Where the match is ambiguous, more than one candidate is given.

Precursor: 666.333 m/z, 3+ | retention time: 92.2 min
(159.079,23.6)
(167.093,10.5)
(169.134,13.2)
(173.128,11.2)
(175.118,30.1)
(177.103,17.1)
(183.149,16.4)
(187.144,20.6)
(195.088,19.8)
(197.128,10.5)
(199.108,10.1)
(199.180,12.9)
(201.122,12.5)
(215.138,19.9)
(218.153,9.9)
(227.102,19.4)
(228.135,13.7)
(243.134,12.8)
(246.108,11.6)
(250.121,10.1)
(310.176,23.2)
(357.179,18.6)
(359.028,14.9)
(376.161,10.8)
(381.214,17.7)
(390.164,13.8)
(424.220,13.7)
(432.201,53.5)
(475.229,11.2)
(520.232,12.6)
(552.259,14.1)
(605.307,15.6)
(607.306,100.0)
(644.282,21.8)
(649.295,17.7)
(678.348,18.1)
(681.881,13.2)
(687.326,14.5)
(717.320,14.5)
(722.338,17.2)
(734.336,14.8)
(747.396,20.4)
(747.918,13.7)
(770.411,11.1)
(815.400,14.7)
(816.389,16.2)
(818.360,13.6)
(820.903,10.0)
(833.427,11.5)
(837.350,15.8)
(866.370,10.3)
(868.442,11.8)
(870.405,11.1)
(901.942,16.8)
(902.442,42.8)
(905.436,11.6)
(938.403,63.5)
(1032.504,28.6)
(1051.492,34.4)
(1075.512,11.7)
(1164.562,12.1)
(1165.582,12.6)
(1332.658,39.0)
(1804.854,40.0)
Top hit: SGTIFNNVLITDDPEYAK
Posterior probability: 99%
Other possibilities: nothing close
PTMs: none
Molecular formula: C89H137N21O31
Intensity explained: 33%
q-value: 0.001
Ion assignments:
201.122 y2-17
218.153 y2
246.108 b3
376.161 internal FNN
381.214 y3
390.164 internal PEY
475.229 internal FNNV
607.306 y5
717.320 b7-17
722.338 y6
734.336 b7
815.400 b8-18
816.389 b8-17
833.427 b8
837.350 y7
938.403 y8
1051.492 y9
1164.562 y10

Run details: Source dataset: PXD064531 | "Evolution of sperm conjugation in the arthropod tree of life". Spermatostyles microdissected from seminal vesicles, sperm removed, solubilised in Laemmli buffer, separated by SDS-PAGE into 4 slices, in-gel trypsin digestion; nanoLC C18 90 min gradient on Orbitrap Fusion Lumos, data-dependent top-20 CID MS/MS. Cleavage enzyme: trypsin. Instrument: Orbitrap Fusion Lumos.